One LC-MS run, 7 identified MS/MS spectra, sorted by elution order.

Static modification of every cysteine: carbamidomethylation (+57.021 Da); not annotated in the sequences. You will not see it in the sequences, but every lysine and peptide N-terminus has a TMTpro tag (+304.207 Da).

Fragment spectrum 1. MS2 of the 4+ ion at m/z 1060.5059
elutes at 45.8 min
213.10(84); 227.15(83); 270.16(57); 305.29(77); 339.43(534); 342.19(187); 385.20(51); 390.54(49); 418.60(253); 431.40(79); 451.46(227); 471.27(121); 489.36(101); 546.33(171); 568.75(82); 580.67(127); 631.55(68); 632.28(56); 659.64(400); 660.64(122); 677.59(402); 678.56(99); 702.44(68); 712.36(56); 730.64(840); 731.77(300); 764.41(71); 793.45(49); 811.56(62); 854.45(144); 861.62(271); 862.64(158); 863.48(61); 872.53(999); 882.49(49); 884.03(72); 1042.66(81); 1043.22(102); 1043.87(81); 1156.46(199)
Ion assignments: 339.43 -> y3 2+ | 390.54 -> a1 | 418.60 -> b1 | 431.40 -> y5 2+ | 451.46 -> y1 | 489.36 -> b2 | 546.33 -> b3 | 580.67 -> y2 | 631.55 -> a4 | 659.64 -> b4 | 660.64 -> b4 M+1 | 677.59 -> y3 | 678.56 -> y3 M+1 | 730.64 -> b5 | 731.77 -> b5 M+1 | 764.41 -> y4 | 861.62 -> y5 | 862.64 -> y5 M+1 | 1042.66 -> y17 2+ or y26 3+
First choice: LAGLAPGDDDDDPDEEPEPEDPRAPSSQSAPSPEK
Certainty: probable, 90%
Competing matches: none
Chemical formula: C166[13C]14H278N42[15N]4O71; Intensity explained: 61%

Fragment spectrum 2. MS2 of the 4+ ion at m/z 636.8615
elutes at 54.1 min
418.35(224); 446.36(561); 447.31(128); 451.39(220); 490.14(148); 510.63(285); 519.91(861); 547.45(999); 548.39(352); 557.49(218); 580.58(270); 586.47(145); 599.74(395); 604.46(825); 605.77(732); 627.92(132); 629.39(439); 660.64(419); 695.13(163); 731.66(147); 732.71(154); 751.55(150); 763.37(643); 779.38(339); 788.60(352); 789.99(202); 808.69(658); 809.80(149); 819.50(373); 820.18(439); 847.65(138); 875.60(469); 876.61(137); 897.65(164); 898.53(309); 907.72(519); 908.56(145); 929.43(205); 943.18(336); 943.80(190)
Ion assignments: 418.35 -> b1 | 446.36 -> y4 | 447.31 -> y4 M+1 | 519.91 -> b11 3+ | 547.45 -> y5 | 548.39 -> y5 M+1 | 586.47 -> b3-H2O or b13 3+ | 604.46 -> b3 | 605.77 -> b14 3+ | 629.39 -> b15 3+ | 660.64 -> y6 | 731.66 -> y7 | 751.55 -> b4 | 763.37 -> y14 2+ | 779.38 -> b11 2+ | 788.60 -> y8 | 808.69 -> b5 | 809.80 -> b5 M+1 | 819.50 -> y15 2+ | 875.60 -> y9 | 876.61 -> y9 M+1 | 897.65 -> y17 2+ | 907.72 -> b14 2+ or b6 | 943.18 -> b15 2+
First choice: LADFGVLHRNELSGALTGLTR
Certainty: confident, 99%
Competing matches: none
Chemical formula: C106[13C]7H187N31[15N]2O33; Intensity explained: 74%

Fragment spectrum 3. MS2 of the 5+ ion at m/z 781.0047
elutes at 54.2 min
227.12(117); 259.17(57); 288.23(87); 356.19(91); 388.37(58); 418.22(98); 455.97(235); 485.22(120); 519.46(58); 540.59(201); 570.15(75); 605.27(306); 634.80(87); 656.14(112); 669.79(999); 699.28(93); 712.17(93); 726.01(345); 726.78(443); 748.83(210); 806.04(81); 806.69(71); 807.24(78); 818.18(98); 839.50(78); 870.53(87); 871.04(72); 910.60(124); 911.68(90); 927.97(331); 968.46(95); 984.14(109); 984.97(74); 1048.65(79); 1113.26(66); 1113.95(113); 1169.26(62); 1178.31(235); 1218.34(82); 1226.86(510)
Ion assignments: 288.23 -> y2 | 418.22 -> b1 | 455.97 -> y7 2+ | 519.46 -> b2 | 540.59 -> b4 2+ | 570.15 -> y9 2+ | 605.27 -> b5 2+ | 634.80 -> y10 2+ | 669.79 -> b6 2+ | 699.28 -> y11 2+ or y17 3+ | 726.01 -> b7 2+ | 806.04 -> y13 2+ | 818.18 -> y20 3+ | 870.53 -> y14 2+ | 910.60 -> y7 | 911.68 -> y7 M+1 | 968.46 -> b11 2+ | 984.14 -> y16 2+ | 1048.65 -> y17 2+ | 1113.26 -> y18 2+
First choice: LTQKEEIPEEELNEDVEEIDHAERELR
Certainty: confident, 99%
Competing matches: none
Chemical formula: C154[13C]14H272N40[15N]4O61; Intensity explained: 53%

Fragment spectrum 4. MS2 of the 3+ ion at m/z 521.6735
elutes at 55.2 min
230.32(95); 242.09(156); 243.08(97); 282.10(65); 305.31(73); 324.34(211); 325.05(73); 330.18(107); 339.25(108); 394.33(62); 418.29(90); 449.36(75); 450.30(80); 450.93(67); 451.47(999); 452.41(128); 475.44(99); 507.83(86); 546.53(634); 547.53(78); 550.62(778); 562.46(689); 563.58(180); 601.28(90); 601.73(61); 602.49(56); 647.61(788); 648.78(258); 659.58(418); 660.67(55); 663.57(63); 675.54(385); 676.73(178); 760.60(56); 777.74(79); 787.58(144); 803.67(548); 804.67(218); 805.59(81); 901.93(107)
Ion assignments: 324.34 -> y3 2+ | 449.36 -> b2 | 451.47 -> y1 | 452.41 -> y1 M+1 | 550.62 -> y2 | 562.46 -> b3 | 563.58 -> b3 M+1 | 601.73 -> y8 2+ | 647.61 -> y3 | 648.78 -> y3 M+1 | 675.54 -> b4 | 676.73 -> b4 M+1 | 760.60 -> y4 | 803.67 -> b5 | 804.67 -> b5 M+1
First choice: GSLLQIPVK
Certainty: probable, 90%
Competing matches: none
Chemical formula: C60[13C]14H129N13[15N]4O18; Intensity explained: 64%

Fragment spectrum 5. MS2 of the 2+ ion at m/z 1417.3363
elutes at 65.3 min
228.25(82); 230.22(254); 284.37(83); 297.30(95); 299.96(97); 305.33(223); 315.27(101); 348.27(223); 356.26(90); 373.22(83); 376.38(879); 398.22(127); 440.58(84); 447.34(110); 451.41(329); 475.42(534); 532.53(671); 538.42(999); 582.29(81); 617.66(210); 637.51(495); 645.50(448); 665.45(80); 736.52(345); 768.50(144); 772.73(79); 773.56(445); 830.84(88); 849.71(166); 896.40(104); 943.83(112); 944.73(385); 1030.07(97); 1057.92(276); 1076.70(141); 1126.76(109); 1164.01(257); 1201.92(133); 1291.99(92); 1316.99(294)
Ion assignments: 348.27 -> a1 | 376.38 -> b1 | 447.34 -> a2 | 451.41 -> y1 | 475.42 -> b2 | 532.53 -> b3 | 538.42 -> y2 | 617.66 -> a4 | 637.51 -> y3 | 645.50 -> b4 | 736.52 -> y4 | 773.56 -> b5 | 830.84 -> b6 | 849.71 -> y5 | 944.73 -> b7 | 1057.92 -> b8 | 1076.70 -> y8 | 1126.76 -> b9-H2O | 1164.01 -> y9 | 1201.92 -> b10 | 1291.99 -> y10 | 1316.99 -> b11
First choice: AVGIQGNLSGDLLQSGGLLVVSK
Certainty: confident, 99%
Competing matches: none
Chemical formula: C113[13C]14H219N29[15N]4O38; Intensity explained: 79%

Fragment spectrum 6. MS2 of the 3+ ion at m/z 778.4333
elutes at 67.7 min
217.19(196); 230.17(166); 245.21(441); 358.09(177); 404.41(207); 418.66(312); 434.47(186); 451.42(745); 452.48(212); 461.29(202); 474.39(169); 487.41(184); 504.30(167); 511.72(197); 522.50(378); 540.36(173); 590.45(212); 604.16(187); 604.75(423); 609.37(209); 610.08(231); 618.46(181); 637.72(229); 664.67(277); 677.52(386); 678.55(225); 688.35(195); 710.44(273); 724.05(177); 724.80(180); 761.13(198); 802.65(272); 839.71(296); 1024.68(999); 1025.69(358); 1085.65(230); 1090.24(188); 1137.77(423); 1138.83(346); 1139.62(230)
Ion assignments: 434.47 -> b1 | 451.42 -> y1 | 452.48 -> y1 M+1 | 522.50 -> y2 | 710.44 -> y4 | 839.71 -> y5 | 1024.68 -> b7 | 1025.69 -> b7 M+1 | 1137.77 -> b8 | 1138.83 -> b8 M+1
First choice: EFADSLGIPFLETSAK
Certainty: probable, 90%
Competing matches: none
Chemical formula: C95[13C]14H171N19[15N]4O32; Intensity explained: 38%

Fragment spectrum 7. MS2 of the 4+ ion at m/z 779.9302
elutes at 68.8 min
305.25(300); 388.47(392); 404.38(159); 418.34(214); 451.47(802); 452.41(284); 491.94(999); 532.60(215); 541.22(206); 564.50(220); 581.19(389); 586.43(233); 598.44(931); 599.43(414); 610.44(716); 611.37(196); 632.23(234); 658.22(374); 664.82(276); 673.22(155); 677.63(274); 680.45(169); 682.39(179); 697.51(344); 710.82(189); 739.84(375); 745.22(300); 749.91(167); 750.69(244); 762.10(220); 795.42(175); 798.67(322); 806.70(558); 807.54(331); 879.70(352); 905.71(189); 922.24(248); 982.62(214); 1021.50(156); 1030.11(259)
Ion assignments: 451.47 -> y1 | 452.41 -> y1 M+1 | 598.44 -> y2 | 599.43 -> y2 M+1 | 610.44 -> b3 | 611.37 -> b3 M+1 | 680.45 -> y9 2+ or y3-NH3 | 697.51 -> y3 | 798.67 -> y4 | 879.70 -> b10 2+ | 982.62 -> b6 | 1030.11 -> b13 2+
First choice: GM[Oxidation]TENEVEDKLTSFITVFK
Certainty: confident, 99%
Competing matches: none
Chemical formula: C121[13C]21H229N25[15N]6O43S; Intensity explained: 39%

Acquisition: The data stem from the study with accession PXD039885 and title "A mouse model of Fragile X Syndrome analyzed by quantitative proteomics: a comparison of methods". Sample organism: Mus musculus. The study compares seven quantitative proteomics strategies (label-free DDA, BoxCar, DIA, and several TMTpro methods including MS2, SPS-MS3, real-time search and complementary ion quantification) on cerebellum from wild type and Fmr1 knockout mice, a model of Fragile X Syndrome. Four biological replicates per genotype, each pooled from three mice, were prepared. In TMT runs all samples of both genotypes are multiplexed in one run. Sample conditions: material: cerebellum; tmt mix: wild type and Fmr1 knockout. Digestion was done with trypsin. Note that the data were acquired on Orbitrap Eclipse with HCD fragmentation. The fragment scans are low resolution (about ±0.5 m/z).